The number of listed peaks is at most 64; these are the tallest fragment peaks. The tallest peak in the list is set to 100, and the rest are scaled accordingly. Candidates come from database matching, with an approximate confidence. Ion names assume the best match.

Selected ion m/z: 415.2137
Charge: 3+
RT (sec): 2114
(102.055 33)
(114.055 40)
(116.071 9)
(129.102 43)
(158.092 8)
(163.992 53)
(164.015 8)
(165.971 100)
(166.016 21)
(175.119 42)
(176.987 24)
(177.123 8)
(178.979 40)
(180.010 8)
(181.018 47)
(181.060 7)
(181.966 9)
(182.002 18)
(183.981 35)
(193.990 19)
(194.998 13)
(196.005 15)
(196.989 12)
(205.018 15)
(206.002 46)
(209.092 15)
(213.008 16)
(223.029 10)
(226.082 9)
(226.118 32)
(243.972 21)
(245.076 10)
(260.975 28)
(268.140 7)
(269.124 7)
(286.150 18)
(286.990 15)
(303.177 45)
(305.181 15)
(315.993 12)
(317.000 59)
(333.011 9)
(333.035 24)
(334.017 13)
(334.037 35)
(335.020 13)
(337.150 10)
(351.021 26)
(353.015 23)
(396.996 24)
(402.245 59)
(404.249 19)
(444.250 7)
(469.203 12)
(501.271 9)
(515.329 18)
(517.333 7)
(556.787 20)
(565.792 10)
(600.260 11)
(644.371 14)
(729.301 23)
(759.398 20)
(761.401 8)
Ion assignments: {"y1 +R": 175.119, "y2 +Q": 303.177, "y3 +V": 402.245, "y4 +L": 515.329, "y5 +E": 644.371, "y6 +D": 759.398, "y7++ +K": 444.250, "y8++ +N": 501.271, "y9++ +E": 565.792, "b1 +[+42.0106]-A": 114.055, "b5": 600.260, "b6 +E": 729.301, "y1-NH3": 158.092, "y2-NH3": 286.150, "y9-H2O++": 556.787, "imm E": 102.055}
Best hit: [+42.0106]-AENKDELVQR (confidence 0.99)
Modified residues: acetylation on the N-terminus; Molecular formula: C51H86N16O20; Calculated mass: 1242.6204 Da; Precursor mass error: -0.9 ppm; Bonds covered: 9 of 9; Order taken from the database: none

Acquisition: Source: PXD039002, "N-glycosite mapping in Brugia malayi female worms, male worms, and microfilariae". The sample under study is from Brugia malayi. The protease here was trypsin. Precursors were fragmented using HCD; instrument: Q Exactive.